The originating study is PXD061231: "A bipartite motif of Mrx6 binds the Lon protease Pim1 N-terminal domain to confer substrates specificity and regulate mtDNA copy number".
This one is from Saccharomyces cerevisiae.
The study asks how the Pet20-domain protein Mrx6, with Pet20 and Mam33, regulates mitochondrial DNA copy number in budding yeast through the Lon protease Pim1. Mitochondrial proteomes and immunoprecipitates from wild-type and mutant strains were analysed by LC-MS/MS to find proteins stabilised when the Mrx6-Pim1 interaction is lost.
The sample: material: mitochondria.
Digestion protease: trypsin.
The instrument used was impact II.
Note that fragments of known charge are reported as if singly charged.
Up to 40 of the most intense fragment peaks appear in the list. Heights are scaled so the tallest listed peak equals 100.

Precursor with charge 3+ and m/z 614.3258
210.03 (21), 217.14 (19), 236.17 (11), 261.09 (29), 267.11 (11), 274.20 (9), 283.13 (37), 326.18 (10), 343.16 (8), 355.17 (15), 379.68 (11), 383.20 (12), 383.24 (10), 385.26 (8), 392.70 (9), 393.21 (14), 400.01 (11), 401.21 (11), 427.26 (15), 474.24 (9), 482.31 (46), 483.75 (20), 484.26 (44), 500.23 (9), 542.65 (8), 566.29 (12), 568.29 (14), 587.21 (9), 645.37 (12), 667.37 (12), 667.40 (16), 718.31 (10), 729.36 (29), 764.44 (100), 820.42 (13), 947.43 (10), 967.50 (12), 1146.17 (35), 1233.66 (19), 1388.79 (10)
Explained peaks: 385.26 -> y3, 482.31 -> y4, 667.40 -> y6, 764.44 -> y7, 947.43 -> b8-NH3
Rank 1: VFLQEMDTLPGQPPLR - 0.90
Molecular formula: C83H133N21O24S | Precursor error: +0.1 ppm | Intensity explained: 25% | Source protein: Protein PET122, mitochondrial (PET122, P10355) | Order not fixed by the main ion series: V1-L9, G11-Q12, P14-R16